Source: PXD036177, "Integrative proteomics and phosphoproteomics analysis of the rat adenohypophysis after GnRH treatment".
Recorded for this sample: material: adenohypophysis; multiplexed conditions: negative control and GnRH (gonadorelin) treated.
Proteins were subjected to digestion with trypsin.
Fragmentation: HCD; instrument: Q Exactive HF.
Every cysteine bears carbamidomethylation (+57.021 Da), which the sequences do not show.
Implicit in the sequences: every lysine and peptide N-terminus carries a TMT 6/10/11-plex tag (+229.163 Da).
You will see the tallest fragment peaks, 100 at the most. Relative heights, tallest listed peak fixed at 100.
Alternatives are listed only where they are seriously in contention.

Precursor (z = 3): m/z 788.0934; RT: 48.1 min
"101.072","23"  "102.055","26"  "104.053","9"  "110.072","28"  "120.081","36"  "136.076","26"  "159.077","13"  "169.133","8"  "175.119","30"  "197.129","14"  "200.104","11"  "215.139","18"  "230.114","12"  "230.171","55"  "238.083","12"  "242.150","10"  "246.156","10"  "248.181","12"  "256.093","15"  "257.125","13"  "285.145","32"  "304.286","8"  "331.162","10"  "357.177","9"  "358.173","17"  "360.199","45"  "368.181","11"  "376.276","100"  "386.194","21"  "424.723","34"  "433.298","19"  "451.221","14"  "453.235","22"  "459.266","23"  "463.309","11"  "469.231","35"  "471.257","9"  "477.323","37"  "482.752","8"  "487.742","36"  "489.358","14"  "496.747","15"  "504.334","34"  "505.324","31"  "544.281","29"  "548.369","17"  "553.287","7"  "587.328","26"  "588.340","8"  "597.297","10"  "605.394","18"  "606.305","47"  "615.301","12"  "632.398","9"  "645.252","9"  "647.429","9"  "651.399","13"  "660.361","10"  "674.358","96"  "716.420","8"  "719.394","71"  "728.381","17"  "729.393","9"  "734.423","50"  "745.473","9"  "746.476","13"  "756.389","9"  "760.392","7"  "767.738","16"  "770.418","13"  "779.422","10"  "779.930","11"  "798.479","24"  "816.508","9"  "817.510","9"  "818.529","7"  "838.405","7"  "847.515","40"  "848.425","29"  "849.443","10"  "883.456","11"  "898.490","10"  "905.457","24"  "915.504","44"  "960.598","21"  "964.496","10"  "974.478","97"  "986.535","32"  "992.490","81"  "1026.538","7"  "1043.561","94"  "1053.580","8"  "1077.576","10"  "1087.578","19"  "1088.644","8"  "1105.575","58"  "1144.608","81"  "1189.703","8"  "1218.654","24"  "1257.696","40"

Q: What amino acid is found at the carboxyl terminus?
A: It is arginine (R).

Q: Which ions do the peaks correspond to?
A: 175.119: y1 +R | 246.156: y2 +A | 360.199: y3 +N | 459.266: y4 +V | 587.328: y5 +Q | 674.358: y6 +S | 915.504: y8 +QL | 986.535: y9 +A | 1043.561: y10 +G | 1144.608: y11 +T | 1257.696: y12 +I | 606.305: b4 | 719.394: b5 +L | 905.457: b7 +EG | 992.490: b8 +S | 1105.575: b9 +I | 1218.654: b10 +I | 770.418: y7-NH3 | 1026.538: y10-NH3 | 974.478: b8-H2O | 964.496: a8 | 1077.576: a9 | 159.077: internal TG | 197.129: internal IT-H2O | 200.104: internal AQ | 215.139: internal IT | 230.114: internal TGA | 242.150: internal QL | 257.125: internal GAQ | 358.173: internal TGAQ | 101.072: imm. Q | 102.055: imm. E | 120.081: imm. F | 230.171: intact tag

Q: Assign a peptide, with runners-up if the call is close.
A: GGDFLEGSIITGAQLSQVNAR
How sure: 99%
Could also be: none close

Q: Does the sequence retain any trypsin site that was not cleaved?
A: Zero missed sites.

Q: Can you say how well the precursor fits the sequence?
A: m/z (calc) = 788.0903; error = +3.9 ppm.

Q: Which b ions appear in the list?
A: b4, b5, b7, b8, b9 and b10.